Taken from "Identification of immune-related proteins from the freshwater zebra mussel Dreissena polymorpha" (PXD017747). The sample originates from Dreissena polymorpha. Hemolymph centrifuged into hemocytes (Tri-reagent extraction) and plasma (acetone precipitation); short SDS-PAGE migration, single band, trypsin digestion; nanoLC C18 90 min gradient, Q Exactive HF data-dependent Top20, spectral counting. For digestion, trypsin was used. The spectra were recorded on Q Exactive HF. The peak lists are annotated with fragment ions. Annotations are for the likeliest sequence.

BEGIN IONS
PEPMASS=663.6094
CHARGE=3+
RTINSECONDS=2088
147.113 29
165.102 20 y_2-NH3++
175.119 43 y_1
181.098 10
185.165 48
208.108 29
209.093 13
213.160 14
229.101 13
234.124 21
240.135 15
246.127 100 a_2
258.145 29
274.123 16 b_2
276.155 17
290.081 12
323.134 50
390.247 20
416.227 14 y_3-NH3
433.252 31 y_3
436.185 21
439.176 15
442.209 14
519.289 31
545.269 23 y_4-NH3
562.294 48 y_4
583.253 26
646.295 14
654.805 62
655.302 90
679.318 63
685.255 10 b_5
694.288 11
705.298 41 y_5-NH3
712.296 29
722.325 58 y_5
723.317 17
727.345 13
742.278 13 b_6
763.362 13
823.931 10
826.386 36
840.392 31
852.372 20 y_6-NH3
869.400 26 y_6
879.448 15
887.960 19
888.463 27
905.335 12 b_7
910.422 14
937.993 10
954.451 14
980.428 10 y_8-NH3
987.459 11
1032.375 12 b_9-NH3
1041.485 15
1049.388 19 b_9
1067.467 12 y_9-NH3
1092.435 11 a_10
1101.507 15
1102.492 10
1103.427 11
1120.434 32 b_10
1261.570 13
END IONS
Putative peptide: C[+57.0215]LC[+57.0215]NHGYSGAFC[+57.0215]ESK[+43.0058]R (confidence 90%)
Modifications: carbamidomethylation on C1, carbamidomethylation on C3, carbamidomethylation on C12 and carbamylation on K15 | Mass error: -1.2 ppm | Bond coverage: 10 of 15 | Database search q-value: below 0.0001 | Protein: Sushi, von Willebrand factor type A, EGF and pentraxin domain-containing protein 1 (DPMN_082738, A0A9D3Y9T2) | Taxon: Dreissena polymorpha